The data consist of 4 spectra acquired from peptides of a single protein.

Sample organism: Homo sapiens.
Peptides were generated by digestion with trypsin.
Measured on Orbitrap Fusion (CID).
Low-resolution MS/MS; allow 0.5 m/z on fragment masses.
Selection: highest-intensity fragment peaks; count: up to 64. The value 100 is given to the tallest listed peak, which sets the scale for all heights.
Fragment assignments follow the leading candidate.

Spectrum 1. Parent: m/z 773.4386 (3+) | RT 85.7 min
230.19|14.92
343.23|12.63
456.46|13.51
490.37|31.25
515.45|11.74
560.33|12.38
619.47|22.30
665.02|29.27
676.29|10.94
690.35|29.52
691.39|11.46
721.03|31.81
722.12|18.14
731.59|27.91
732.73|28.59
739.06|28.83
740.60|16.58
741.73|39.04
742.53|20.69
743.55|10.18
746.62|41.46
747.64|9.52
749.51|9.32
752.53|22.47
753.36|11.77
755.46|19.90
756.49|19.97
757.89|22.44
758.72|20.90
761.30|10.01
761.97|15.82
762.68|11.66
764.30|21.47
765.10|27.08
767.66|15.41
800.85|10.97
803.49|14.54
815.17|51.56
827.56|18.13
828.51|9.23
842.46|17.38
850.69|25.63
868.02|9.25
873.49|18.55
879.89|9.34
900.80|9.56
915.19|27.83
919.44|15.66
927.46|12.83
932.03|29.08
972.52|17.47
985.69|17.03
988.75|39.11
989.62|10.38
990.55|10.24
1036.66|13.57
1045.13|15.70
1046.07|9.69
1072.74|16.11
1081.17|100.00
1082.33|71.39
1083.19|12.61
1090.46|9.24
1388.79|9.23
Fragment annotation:
  343.23 b1
  456.46 b2
  490.37 y3
  560.33 y8++
  619.47 y4
  665.02 b8++
  690.35 y5
  691.39 y5 13C
  739.06 y9++
  746.62 b9++
  767.66 prec-H2O+++
  803.49 y10++
  815.17 b10++
  827.56 y6
  828.51 y6 13C
  842.46 b6
  850.69 b11++
  868.02 y11++
  915.19 b12++
  932.03 y13++
  972.52 b14++ or y7-H2O
  988.75 y14++
Peptide candidates:
- (+229.16)-LLGAEEK(+229.16)EYHAEGGK(+229.16) (0.99)

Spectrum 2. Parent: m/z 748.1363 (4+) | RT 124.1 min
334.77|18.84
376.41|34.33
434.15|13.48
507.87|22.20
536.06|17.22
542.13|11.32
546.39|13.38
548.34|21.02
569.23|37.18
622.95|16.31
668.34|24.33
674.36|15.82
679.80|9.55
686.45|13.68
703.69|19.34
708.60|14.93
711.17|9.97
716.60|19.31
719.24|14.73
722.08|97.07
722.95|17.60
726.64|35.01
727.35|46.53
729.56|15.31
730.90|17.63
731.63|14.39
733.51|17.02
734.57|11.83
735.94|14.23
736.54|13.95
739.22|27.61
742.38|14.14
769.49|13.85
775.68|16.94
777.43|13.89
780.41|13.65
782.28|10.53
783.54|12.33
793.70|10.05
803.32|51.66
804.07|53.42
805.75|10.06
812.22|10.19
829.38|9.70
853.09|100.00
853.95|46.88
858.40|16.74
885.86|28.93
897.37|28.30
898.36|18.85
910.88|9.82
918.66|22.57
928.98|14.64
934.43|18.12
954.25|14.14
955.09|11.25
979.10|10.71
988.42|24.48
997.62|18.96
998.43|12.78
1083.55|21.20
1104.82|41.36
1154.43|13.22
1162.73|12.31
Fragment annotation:
  434.15 y3
  507.87 b5++
  668.34 y5
  686.45 b8++
  722.08 b9++
  782.28 y6
  803.32 b10++
  853.09 b11++ or b19+++
  897.37 y7
  898.36 y7 13C
  918.66 b12++
  954.25 b13++
  997.62 b14++ or b5-NH3
  1083.55 y9
  1104.82 b16++
  1154.43 y10
Peptide candidates:
- (+229.16)-ANK(+229.16)EILDEAYVMASVDNPHVC(+57.02)R (0.99)

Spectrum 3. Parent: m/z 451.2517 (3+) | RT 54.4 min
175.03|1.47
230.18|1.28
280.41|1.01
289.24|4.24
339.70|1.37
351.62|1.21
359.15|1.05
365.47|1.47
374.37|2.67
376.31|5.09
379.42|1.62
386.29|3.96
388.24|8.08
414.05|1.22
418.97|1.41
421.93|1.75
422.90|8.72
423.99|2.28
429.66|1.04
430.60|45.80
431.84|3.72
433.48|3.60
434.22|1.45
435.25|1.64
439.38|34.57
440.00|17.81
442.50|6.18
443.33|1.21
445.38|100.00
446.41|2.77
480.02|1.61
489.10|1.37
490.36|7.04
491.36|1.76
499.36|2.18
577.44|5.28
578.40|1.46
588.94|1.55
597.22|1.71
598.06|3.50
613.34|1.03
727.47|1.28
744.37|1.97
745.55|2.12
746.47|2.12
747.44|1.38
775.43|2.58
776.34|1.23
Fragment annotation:
  289.24 y3++
  376.31 y1
  388.24 b5++
  422.90 b6-H2O++
  445.38 prec-H2O+++
  490.36 y2
  491.36 y2 13C
  577.44 y3
  578.40 y3 13C
  775.43 b5
  776.34 b5 13C
Peptide candidates:
- (+229.16)-VC(+57.02)QGTSNK(+229.16) (0.98)

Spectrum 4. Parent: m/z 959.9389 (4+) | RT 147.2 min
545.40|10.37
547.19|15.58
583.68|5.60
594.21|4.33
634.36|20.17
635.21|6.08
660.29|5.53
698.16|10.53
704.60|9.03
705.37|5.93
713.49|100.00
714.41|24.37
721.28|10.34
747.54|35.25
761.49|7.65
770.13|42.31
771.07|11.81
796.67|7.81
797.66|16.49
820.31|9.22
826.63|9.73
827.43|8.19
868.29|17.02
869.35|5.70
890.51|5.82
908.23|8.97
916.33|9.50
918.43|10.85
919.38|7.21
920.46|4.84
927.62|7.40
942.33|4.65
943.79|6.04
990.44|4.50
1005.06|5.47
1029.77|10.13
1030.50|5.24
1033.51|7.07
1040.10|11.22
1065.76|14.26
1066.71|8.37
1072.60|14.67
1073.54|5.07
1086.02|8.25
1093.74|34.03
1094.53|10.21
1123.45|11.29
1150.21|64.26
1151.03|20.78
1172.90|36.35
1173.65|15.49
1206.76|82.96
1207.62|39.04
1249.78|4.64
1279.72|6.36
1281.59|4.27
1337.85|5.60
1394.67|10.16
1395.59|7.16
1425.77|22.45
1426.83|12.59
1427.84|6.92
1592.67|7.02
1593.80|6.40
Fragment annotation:
  545.40 b3
  547.19 y5
  634.36 y6
  635.21 y6 13C
  660.29 b4
  713.49 y13++
  721.28 y7
  747.54 b11++
  770.13 y14++
  826.63 y15++
  868.29 y8
  869.35 y8 13C
  908.23 y16++
  918.43 b6
  919.38 b6 13C
  1033.51 b7
  1065.76 y19++
  1072.60 y10
  1073.54 y10 13C
  1093.74 b17++
  1123.45 y20++
  1150.21 b18++
  1172.90 y21++
  1206.76 b19++
  1394.67 b10
  1395.59 b10 13C
  1425.77 y13
  1426.83 y13 13C
  1592.67 b12
  1593.80 b12 13C
Peptide candidates:
- (+229.16)-ALMDEEDMDDVVDADEYLIPQQGFFSSPSTSR (0.99)

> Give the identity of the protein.
Epidermal growth factor receptor (EGFR, P00533).

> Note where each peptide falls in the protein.
VCQGTSNK (30-37), ANKEILDEAYVMASVDNPHVCR (755-776), LLGAEEKEYHAEGGK (861-875), ALMDEEDMDDVVDADEYLIPQQGFFSSPSTSR (1000-1031).

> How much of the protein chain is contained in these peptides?
In residues: 77 of 1210, or 6%.